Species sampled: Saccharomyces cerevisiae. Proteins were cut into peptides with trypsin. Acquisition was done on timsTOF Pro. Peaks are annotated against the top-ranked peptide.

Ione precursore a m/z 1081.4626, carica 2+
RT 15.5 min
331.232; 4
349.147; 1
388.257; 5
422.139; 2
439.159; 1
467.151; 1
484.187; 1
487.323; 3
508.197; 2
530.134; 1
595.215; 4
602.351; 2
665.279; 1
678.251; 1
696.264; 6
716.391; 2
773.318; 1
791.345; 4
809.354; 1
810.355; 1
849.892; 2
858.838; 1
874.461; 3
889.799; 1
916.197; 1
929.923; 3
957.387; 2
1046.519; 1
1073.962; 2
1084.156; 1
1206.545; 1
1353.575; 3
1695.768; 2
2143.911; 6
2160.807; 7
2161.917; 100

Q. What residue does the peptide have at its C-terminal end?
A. Lysine, K.

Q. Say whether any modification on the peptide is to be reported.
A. Yes, record oxidation on M8 and carbamidomethylation on C9.

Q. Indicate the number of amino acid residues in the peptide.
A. 20 residues in total.

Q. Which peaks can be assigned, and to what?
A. 2161.917 -> p, 696.264 -> b6, 388.257 -> y4, 791.345 -> b7-18, 595.215 -> b5, 331.232 -> y3, 1353.575 -> y13, 929.923 -> y17(2+), 874.461 -> y9, 487.323 -> y5, 716.391 -> y7, 1695.768 -> y16, 602.351 -> y6, 1206.545 -> y12, 467.151 -> b4, 809.354 -> b7, 678.251 -> b6-18, 1046.519 -> y11, 349.147 -> int(GYQ)

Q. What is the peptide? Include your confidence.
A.
- DMGYQTLM(+15.99)C(+57.02)GDGTNDVGALK [99%]

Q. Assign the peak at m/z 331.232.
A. mz=331.232; ion=y3; description=the last 3 residues (ALK), charge 1+